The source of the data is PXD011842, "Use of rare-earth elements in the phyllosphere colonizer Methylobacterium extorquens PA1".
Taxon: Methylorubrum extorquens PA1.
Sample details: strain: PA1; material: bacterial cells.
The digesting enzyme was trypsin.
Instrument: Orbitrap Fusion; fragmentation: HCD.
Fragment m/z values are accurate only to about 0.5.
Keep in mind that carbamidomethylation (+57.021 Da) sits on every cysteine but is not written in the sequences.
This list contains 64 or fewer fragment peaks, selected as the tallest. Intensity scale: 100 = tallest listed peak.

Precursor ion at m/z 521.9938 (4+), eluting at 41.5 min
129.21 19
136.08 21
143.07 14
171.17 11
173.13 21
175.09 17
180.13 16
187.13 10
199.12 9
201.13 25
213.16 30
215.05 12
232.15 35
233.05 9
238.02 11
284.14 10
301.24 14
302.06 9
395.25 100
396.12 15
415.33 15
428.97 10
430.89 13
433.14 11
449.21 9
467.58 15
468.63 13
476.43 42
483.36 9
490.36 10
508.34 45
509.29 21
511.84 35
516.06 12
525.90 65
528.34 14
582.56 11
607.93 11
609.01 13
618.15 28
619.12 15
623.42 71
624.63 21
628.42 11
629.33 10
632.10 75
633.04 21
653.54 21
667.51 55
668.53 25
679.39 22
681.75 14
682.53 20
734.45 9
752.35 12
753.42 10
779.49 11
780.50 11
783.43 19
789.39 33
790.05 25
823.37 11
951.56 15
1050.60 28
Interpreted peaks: 175.09: y1 +R, 232.15: y2 +G, 395.25: y3 +Y, 508.34: y4 +L, 623.42: y5 +D, 752.35: y6 +E, 823.37: y7 +A, 301.24: b3 +KGD, 951.56: b8, 476.43: b8(2+), 1050.60: b9 +V, 525.90: b9(2+), 632.10: b11(2+) +PD, 667.51: b12(2+) +A, 789.39: b14(2+) +ED, 490.36: y4-18, 284.14: b3-17, 136.08: Y immonium, 396.12: y3 isotope
Candidate peptides:
  KGDYRESDVPDAEDLYGR, 0.99
Molecular formula: C88H133N25O34 | Monoisotopic mass: 2083.9447 Da | Bonds covered: 10 of 17 | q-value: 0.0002 | Source protein: dTDP-4-dehydrorhamnose reductase (TK0001_1611, A0A2N9ALN2) | Protein's organism: Methylorubrum extorquens | Measured neutral mass: 2083.946 Da | Residues the ladder does not order: K1-D3, Y4-D8, P10-D11